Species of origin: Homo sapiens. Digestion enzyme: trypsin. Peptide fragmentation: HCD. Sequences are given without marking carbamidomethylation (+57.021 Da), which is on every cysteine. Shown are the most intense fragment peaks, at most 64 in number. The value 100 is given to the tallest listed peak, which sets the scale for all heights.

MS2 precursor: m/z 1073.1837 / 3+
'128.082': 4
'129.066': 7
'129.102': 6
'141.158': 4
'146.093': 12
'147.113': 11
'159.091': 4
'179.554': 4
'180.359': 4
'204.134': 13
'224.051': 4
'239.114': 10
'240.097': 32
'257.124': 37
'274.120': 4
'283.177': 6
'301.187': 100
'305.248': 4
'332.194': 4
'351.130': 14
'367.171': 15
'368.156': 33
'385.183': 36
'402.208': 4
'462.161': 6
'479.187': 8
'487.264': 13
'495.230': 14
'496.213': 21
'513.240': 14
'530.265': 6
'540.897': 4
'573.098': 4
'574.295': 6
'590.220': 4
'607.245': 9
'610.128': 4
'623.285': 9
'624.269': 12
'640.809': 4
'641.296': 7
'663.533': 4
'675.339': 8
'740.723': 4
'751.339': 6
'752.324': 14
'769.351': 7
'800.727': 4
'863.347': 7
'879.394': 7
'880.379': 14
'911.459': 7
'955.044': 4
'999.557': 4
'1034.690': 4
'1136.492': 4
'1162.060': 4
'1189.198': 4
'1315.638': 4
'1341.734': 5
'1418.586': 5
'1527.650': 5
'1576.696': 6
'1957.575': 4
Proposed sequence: QQQQQQQQQQQQQQQQQQHVTSWPGK as its M+1 isotope
Posterior probability: 0.90
Elemental formula: C132H206N48O47 | Calculated mass: 3215.5205 Da | Cleavages seen: 12 of 25 | Measured neutral mass: 3216.529 Da (M+1 peak) | Stretches of unproven order: H19-V20
Matched peaks:
129.102  y1-H2O
147.113  y1
159.091  imm. W
204.134  y2
239.114  b2-H2O
240.097  b2-NH3
257.124  b2
274.120  internal SW
283.177  y3-H2O
301.187  y3
367.171  b3-H2O
368.156  b3-NH3
385.183  b3
487.264  y4
495.230  b4-H2O
496.213  b4-NH3
513.240  b4
574.295  y5
623.285  b5-H2O
624.269  b5-NH3
641.296  b5
675.339  y6
751.339  b6-H2O
752.324  b6-NH3
769.351  b6
879.394  b7-H2O
880.379  b7-NH3
911.459  y8
1136.492  b9-NH3